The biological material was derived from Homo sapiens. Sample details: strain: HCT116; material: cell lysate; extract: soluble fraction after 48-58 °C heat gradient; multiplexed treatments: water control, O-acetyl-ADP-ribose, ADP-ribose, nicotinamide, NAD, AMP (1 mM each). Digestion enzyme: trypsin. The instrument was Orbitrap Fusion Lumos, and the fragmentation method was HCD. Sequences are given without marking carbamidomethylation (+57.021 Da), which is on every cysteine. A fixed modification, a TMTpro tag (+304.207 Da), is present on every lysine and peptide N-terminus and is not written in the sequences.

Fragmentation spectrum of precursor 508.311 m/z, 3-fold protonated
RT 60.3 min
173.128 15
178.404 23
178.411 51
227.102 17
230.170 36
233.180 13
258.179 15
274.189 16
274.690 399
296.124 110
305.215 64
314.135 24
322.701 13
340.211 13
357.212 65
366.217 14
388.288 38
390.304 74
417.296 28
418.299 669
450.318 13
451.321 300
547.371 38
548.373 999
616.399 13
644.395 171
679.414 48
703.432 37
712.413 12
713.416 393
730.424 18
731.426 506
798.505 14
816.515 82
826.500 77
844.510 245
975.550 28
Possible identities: {"LPESLMPK": "99%"}
Formula: C57[13C]14H121N11[15N]4O18S | Calculated mass: 1521.9086 Da | Explained intensity: 91% | Bonds covered: 6 of 7 | Source protein: RalBP1-associated Eps domain-containing protein 1 (REPS1, Q96D71) | Location: 363-370 | Organism: Homo sapiens | Observed mass: 1521.911 Da | Order not shown by the fragments: P2-E3
Assigned peaks:
m/z 451.32: y1
m/z 548.37: y2
m/z 274.69: y2 2+
m/z 679.41: y3
m/z 340.21: y3 2+
m/z 418.30: b1
m/z 644.40: b3
m/z 731.43: b4
m/z 844.51: b5
m/z 975.55: b6
m/z 713.42: b4-H2O
m/z 826.50: b5-H2O
m/z 390.30: a1
m/z 616.40: a3
m/z 703.43: a4
m/z 816.52: a5
m/z 227.10: internal-PE
m/z 296.12: internal-PES-H2O
m/z 314.14: internal-PES
m/z 305.22: whole tag